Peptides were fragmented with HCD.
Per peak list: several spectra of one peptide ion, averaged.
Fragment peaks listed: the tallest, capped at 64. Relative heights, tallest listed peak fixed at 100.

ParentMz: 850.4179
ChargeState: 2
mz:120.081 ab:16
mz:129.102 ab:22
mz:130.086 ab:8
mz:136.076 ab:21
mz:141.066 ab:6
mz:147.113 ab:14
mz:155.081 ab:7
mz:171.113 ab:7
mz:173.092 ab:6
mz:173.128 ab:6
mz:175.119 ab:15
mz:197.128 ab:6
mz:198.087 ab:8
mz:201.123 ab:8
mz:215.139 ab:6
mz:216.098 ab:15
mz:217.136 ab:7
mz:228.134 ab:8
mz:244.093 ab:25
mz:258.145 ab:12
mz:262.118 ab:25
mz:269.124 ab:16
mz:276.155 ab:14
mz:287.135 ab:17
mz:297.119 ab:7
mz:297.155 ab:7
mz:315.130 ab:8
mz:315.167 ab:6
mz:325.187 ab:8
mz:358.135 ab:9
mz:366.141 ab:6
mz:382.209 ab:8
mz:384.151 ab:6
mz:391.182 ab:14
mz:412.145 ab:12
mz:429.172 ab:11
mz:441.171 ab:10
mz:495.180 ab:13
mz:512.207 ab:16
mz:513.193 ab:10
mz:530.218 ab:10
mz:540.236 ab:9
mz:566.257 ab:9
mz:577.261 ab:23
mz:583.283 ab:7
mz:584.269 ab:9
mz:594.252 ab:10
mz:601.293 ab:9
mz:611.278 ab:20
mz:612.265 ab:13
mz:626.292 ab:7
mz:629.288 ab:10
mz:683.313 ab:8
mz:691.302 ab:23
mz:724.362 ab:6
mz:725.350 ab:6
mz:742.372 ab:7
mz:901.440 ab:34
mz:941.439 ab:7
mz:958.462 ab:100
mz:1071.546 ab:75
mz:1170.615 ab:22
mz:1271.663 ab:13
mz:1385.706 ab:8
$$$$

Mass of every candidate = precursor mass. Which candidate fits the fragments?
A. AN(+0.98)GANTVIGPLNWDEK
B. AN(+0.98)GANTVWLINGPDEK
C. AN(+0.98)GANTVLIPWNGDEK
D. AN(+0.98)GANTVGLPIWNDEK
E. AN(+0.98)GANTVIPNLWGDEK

Which one? A, AN(+0.98)GANTVIGPLNWDEK.

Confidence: confident, 99%
Peak annotations: 129.102 [y1-H2O] | 130.086 [y1-NH3] | 147.113 [y1] | 155.081 [int GP] | 171.113 [int IG] | 173.128 [int TV-CO] | 201.123 [int TV] | 216.098 [a3] | 228.134 [int LN] | 244.093 [b3] | 258.145 [y2-H2O] | 276.155 [y2] | 287.135 [a4] | 297.119 [b4-H2O] | 297.155 [int NTV-H2O] | 315.130 [b4] | 315.167 [int NTV] | 325.187 [int PLN] | 358.135 [int N(+0.98)GAN] | 382.209 [int GPLN] | 391.182 [y3] | 412.145 [b5-NH3] | 429.172 [b5] | 512.207 [b6-H2O] | 513.193 [b6-NH3] | 530.218 [b6] | 577.261 [y4] | 601.293 [a7] | 611.278 [b7-H2O] | 612.265 [b7-NH3] | 626.292 [int PLNWD] | 629.288 [b7] | 691.302 [y5] | 724.362 [b8-H2O] | 725.350 [b8-NH3] | 742.372 [b8] | 901.440 [y7] | 941.439 [y8-NH3] | 958.462 [y8] | 1071.546 [y9] | 1170.615 [y10] | 1271.663 [y11] | 1385.706 [y12]